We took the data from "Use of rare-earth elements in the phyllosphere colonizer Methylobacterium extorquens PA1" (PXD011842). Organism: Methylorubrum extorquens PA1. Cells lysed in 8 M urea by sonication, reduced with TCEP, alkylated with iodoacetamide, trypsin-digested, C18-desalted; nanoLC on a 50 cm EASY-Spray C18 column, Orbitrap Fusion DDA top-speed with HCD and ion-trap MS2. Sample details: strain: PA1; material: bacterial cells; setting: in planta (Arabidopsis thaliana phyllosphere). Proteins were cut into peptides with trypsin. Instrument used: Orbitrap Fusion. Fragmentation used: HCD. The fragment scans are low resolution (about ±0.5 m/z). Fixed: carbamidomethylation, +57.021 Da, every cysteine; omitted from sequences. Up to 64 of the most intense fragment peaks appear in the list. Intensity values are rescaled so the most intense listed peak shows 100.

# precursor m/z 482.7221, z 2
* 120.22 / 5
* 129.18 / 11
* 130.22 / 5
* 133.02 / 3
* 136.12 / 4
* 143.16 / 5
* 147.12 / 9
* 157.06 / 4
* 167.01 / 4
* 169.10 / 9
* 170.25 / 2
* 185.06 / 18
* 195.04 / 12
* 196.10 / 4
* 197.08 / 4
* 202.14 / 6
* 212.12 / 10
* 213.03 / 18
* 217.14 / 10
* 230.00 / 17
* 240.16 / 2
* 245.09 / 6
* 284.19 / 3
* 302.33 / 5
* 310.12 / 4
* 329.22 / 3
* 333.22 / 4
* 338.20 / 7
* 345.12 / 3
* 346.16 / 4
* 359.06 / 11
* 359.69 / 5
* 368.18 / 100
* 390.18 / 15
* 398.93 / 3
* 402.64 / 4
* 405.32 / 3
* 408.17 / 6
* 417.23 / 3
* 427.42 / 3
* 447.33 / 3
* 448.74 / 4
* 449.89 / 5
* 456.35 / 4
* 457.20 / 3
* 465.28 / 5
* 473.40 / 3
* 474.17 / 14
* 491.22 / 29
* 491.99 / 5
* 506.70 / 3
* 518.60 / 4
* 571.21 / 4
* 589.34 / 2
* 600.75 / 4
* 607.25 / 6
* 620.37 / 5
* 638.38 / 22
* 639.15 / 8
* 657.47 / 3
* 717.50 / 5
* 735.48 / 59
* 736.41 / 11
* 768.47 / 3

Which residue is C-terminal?
K = lysine.

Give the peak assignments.
147.12 (y1+ +K), 333.22 (y3+ +GE), 390.18 (y4+ +G), 491.22 (y5+ +T), 638.38 (y6+ +F), 735.48 (y7+ +P), 368.18 (y7++), 230.00 (b2+ +DN), 129.18 (y1-H2O+), 620.37 (y6-H2O+), 212.12 (b2-H2O+), 213.03 (b2-NH3+), 310.12 (b3-NH3+), 202.14 (a2+), 736.41 (y7+ M+1)

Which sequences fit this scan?
DNPFTGGEK
Probability: 0.99
Competing matches: none

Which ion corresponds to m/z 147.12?
The ion y1+ accounts for m/z 147.12: the last residue (K), charge 1+.

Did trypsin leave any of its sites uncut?
None present.